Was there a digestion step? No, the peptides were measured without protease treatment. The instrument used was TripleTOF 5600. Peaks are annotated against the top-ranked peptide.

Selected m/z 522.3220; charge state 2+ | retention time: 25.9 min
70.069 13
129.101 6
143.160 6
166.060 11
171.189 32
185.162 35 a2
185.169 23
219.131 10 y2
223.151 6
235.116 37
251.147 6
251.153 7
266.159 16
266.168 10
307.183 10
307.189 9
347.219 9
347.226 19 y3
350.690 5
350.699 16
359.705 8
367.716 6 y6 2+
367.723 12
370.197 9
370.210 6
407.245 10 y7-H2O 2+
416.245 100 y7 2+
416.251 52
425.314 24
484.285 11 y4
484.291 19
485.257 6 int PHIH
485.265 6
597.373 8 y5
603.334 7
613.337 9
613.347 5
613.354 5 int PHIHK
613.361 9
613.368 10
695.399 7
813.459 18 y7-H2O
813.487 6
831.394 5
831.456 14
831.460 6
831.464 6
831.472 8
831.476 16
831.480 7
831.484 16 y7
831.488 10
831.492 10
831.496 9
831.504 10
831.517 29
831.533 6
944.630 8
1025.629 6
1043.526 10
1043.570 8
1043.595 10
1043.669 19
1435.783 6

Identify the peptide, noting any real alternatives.
VIPHIHKSL - 99%

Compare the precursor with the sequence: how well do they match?
Theory gives m/z 522.3217; the error is then +0.7 ppm.

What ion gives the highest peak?
m/z 416.245 is labelled y7 2+, which refers to the last 7 residues (PHIHKSL), charge 2+.